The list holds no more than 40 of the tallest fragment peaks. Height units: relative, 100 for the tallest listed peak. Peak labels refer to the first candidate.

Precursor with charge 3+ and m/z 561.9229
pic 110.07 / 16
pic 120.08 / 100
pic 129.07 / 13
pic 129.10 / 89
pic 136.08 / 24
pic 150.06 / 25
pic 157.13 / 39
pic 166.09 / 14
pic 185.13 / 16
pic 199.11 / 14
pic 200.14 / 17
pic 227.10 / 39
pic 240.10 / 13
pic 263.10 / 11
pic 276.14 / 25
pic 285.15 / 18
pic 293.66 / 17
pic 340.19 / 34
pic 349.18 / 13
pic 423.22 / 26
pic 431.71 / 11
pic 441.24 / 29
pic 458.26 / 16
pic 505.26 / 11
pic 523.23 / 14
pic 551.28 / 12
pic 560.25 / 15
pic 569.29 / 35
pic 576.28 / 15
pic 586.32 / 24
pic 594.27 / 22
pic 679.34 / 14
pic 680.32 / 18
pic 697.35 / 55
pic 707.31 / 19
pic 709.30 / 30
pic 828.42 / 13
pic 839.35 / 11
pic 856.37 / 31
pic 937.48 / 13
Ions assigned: 120.08 -> F immonium, 150.06 -> y(1), 199.11 -> a(2), 200.14 -> AK internal, 227.10 -> b(2), 263.10 -> FD internal, 340.19 -> b(3), 423.22 -> b(4)-18, 441.24 -> b(4), 523.23 -> y(4), 551.28 -> b(5)-18, 569.29 -> b(5), 594.27 -> y(5), 679.34 -> b(6)-18, 680.32 -> b(6)-17, 697.35 -> b(6), 709.30 -> y(6), 839.35 -> y(7)-17, 856.37 -> y(7)
Candidate sequences:
* PELTQQMFDAKNMM [confident, 99%]
Elemental formula: C71H114N18O23S3
Calculated mass: 1682.7466 Da
Precursor mass error: +0.1 ppm
Explained intensity: 55%
Measured neutral mass: 1682.747 Da
Order not shown by the fragments: P1-E2, K11-M13

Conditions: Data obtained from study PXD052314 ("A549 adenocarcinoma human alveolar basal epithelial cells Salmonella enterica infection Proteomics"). The study covers Escherichia coli and Homo sapiens. Recorded for this sample: strain: A549; material: cells. The peptides were measured without protease digestion. Setup: Orbitrap Exploris 480, HCD.